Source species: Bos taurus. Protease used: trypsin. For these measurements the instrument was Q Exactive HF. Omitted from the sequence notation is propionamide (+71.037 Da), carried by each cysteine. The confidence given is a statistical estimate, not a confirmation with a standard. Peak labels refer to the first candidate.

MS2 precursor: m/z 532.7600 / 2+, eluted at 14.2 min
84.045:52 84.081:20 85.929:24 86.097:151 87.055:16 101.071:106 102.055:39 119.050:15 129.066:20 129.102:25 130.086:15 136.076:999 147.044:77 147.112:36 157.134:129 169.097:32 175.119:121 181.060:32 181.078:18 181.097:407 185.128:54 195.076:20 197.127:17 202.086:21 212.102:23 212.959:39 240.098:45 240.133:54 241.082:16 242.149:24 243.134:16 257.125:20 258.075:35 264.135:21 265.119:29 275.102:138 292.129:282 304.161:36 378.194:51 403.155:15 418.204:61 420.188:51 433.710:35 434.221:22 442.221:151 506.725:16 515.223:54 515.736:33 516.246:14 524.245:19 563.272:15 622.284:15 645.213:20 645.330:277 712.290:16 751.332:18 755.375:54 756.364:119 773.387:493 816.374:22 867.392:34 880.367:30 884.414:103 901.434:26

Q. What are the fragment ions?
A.
84.045: imm E-H2O
86.097: imm L/I
87.055: imm N
101.071: imm Q
102.055: imm E
136.076: imm Y
175.119: y1
242.149: QL internal
257.125: QQ internal
264.135: a2
275.102: b2-NH3
292.129: b2
304.161: y2
378.194: y6-H2O++
403.155: b3-NH3
418.204: y3
420.188: b3
442.221: y7-H2O++
515.223: y4-NH3
516.246: b4-NH3
524.245: p-NH3++
645.330: y5
755.375: y6-H2O
756.364: y6-NH3
773.387: y6
884.414: y7-NH3

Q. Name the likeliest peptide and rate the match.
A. YQQLNNER [99%]

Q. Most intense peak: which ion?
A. Assignment for m/z 136.076: imm Y, i.e. the immonium ion of tyrosine.

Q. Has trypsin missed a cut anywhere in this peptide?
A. It has none.